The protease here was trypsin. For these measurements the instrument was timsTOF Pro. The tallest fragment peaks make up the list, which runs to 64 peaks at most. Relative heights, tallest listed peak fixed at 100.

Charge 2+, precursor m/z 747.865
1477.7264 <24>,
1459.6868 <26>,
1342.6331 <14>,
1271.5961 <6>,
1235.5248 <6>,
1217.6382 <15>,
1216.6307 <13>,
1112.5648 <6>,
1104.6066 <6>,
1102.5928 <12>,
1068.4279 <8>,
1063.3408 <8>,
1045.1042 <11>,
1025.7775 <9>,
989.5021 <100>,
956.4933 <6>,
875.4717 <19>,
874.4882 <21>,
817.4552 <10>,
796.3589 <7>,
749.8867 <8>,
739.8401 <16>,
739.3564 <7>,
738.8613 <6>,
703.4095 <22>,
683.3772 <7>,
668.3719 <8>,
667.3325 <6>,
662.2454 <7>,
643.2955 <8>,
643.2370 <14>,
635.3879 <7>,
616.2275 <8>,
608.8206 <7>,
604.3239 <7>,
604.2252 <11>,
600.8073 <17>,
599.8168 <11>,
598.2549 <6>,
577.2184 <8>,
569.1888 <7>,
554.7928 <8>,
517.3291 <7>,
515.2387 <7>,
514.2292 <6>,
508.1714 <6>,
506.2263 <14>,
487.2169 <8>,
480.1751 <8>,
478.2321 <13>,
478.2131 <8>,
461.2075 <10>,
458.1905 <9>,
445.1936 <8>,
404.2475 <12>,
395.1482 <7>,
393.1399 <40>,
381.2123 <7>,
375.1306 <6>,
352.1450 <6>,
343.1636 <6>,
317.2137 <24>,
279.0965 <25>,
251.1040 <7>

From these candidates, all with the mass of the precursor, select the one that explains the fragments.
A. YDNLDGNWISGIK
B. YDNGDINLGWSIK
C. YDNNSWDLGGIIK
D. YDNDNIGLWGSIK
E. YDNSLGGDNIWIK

A fits best. Count of matched b and y ions: 14 for A, 8 for B, 6 for C, 9 for D and 7 for E.

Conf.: almost certain
Peaks accounted for: y3 +GIK at 317.2137, y4 +S at 404.2475, y5 +I at 517.3291, y6 +W at 703.4095, y7 +N at 817.4552, y8 +G at 874.4882, y9 +D at 989.5021, y10 +L at 1102.5928, y11 +N at 1216.6307, y11^2 at 608.8206, b2 +YD at 279.0965, b3 +N at 393.1399, b4 +L at 506.2263, b11 at 1235.5248, y11-18^2 at 599.8168, b3-18 at 375.1306, b5-17 at 604.2252, a2 at 251.1040, a4 at 478.2321, precursor-18^2 at 738.8613, precursor-17^2 at 739.3564, int(DNLD) at 458.1905, y11 13C at 1217.6382